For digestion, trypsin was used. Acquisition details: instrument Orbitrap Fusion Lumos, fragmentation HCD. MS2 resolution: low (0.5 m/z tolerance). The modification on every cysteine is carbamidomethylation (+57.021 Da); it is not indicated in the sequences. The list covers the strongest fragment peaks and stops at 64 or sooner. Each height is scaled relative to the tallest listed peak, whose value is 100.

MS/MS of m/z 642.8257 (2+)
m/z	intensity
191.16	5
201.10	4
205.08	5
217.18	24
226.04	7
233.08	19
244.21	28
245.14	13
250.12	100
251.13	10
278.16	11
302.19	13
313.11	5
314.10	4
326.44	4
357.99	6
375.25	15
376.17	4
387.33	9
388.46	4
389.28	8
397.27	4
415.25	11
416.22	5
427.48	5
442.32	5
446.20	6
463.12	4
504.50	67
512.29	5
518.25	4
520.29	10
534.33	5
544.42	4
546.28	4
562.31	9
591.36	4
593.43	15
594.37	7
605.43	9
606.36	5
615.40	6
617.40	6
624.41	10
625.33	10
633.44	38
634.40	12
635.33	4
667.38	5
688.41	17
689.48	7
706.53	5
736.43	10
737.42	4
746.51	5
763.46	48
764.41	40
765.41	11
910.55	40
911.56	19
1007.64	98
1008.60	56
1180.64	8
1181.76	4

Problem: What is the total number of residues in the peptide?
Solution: It contains 11 residues.

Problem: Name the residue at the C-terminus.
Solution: Lysine, K.

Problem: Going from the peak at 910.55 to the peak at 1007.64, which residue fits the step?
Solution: Subtraction gives 97.09, which matches the residue mass of proline (P) (97.05).

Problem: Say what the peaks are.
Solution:
y_2 +PK: 244.21
y_4 +AM: 446.20
y_5 +F: 593.43
y_6 +L: 706.53
y_7 +G: 763.46
y_8 +F: 910.55
y_9 +P: 1007.64
y_9^2+: 504.50
b_2 +NY: 278.16
y_6-18: 688.41
y_7-17: 746.51
b_5-17: 562.31
a_2: 250.12
b_3 or y_3: 375.25
prec-18^2+: 633.44
y_5 M+1: 594.37
y_8 M+1: 911.56
y_9 M+1: 1008.60

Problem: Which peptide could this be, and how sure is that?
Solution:
  NYPFGLFAMPK (0.99)

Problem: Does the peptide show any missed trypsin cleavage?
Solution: Count: 0.

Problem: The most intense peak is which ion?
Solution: m/z: 250.12 | Ion: a_2 | Description: the first 2 residues (NY), charge 1+, minus CO

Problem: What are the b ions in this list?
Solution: b2.